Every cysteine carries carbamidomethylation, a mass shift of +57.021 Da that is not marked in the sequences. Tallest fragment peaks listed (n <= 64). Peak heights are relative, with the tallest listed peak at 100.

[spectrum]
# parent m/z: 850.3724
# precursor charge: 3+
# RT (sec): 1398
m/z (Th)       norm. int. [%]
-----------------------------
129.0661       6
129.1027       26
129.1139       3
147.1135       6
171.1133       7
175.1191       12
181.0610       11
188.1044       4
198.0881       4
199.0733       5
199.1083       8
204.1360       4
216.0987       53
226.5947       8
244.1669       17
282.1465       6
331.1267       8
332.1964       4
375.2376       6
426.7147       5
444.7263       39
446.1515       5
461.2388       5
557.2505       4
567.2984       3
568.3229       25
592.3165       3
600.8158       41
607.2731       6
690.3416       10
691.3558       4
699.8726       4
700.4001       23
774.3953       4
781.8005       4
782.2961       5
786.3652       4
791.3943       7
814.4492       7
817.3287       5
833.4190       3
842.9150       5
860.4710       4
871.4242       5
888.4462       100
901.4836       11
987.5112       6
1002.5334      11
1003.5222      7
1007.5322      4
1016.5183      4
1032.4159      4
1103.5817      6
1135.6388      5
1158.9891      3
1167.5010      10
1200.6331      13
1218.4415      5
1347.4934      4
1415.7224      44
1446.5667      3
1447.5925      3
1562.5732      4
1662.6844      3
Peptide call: SQDDDDDKLGNDDEVPTTQEQGK
Conf.: firm, 99%
Calculated mass: 2548.0685 Da; Share of listed intensity explained: 50%; Bonds covered: 12 of 22; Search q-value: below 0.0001; Taxon: Arabidopsis thaliana; Precursor neutral mass: 2548.095 Da; Stretches of unproven order: S1-Q2, D5-L9, G10-E14, T18-Q19
Peak assignments:
129.10 y1-H2O
147.11 y1
171.11 int LG
188.10 a2
198.09 b2-H2O
199.07 b2-NH3
199.11 int PT
204.14 y2
216.10 b2
331.13 b3
332.20 y3
444.73 y8^2+
446.15 b4
461.24 y4
690.34 y6
781.80 b14^2+
782.30 b14^2+ 13C
791.39 y7
871.42 y8-NH3
888.45 y8
987.51 y9
1032.42 b9
1158.99 y21-NH3^2+
1167.50 y21^2+
1562.57 b14

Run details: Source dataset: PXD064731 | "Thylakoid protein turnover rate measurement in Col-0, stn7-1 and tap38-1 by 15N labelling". The sample was taken from Arabidopsis thaliana. Recorded for this sample: strain: Col-0; genotype: wild type; treatment: 15N metabolic labelling. The protease here was trypsin. Instrument: Orbitrap Exploris 240; fragmentation: HCD.